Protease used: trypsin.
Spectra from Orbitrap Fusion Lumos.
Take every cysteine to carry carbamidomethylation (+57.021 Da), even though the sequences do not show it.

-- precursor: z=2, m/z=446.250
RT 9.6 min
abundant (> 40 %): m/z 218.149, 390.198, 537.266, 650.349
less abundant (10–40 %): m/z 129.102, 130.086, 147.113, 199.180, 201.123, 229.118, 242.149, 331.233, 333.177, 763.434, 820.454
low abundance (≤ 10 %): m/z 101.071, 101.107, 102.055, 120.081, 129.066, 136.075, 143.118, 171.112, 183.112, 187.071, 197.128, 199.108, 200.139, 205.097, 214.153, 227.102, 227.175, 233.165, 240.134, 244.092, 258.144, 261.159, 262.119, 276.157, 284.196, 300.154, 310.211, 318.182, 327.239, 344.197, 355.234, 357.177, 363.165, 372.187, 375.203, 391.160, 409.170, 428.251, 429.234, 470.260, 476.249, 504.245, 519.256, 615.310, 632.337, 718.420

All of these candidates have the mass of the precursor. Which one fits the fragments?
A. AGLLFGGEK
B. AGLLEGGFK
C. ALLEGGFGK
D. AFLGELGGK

The answer is A. A count of matched b and y ions gives 11 for A, 8 for B, 2 for C and 3 for D.

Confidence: 0.99
Annotated peaks: a2+ 101.071, imm. K 101.107, imm. E 102.055, imm. F 120.081, b2+ 129.066, y1-H2O+ 129.102, y1-NH3+ 130.086, int GL-CO 143.118, y1+ 147.113, int GL 171.112, int GE 187.071, int LL-CO 199.180, int FG 205.097, a3+ 214.153, int LL 227.175, int LF-CO 233.165, b3+ 242.149, int GGE 244.092, y2-H2O+ 258.144, int LF 261.159, int FGG 262.119, y2+ 276.157, int GLL 284.196, int LFG 318.182, a4+ 327.239, y3+ 333.177, b4+ 355.234, y4-H2O+ 372.187, int LFGG 375.203, y4+ 390.198, int FGGE 391.160, y5-H2O+ 519.256, y5+ 537.266, y6-H2O+ 632.337, y6+ 650.349, y7+ 763.434, y8+ 820.454